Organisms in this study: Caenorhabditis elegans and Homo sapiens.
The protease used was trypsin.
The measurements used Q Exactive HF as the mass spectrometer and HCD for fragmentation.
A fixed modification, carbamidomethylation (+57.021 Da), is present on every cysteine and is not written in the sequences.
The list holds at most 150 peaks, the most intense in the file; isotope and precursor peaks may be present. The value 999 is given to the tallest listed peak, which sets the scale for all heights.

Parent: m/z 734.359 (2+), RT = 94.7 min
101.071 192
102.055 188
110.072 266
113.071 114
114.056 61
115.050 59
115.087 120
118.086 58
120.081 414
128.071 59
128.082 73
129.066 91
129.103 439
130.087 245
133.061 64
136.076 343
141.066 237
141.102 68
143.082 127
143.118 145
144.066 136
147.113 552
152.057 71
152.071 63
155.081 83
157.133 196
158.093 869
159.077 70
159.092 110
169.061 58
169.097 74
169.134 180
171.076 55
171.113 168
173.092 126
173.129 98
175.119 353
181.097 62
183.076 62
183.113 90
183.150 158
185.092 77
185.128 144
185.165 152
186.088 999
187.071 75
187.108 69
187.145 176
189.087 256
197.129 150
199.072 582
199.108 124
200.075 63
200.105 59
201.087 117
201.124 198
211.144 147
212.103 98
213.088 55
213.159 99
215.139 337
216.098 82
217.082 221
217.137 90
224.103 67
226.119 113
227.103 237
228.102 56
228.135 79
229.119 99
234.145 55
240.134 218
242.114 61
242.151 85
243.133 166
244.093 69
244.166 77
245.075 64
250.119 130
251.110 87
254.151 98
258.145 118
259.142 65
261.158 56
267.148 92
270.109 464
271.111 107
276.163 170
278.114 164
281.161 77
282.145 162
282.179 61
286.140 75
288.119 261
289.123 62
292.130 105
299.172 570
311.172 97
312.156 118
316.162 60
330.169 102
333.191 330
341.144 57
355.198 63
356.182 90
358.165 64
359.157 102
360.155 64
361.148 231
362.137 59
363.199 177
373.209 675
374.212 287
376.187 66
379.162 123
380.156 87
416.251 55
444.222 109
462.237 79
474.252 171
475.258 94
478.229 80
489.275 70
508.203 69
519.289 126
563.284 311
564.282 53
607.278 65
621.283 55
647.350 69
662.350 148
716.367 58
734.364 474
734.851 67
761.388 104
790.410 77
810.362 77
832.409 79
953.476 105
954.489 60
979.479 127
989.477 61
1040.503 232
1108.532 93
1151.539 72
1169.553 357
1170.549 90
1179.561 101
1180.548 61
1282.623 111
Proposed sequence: NAIESYQVTEWK 0.99
Mods: none
Chemical formula: C66H98N16O22
Theoretical neutral mass: 1466.7042 Da
Matched intensity: 36%
Backbone bonds with an ion: 10 of 11
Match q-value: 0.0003
Stretches of unproven order: N1-A2
Fragment matches:
immonium Q 101.07
immonium E 102.06
y1-H2O 129.10
y1-NH3 130.09
immonium Y 136.08
y1 147.11
a2 158.09
immonium W 159.09
b2-NH3 169.06
b2 186.09
b3-H2O 281.16
b3-NH3 282.15
b3 299.17
int. IES-H2O 312.16
y2-NH3 316.16
int. IES 330.17
y2 333.19
int. SYQ-H2O 361.15
int. SYQ 379.16
y3-H2O 444.22
y3 462.24
int. SYQV 478.23
int. ESYQ 508.20
y4 563.28
y5 662.35
p²⁺ 734.36
y6 790.41
y7 953.48
y8 1040.50
y9-H2O 1151.54
y9 1169.55
y9 13C 1170.55
y10 1282.62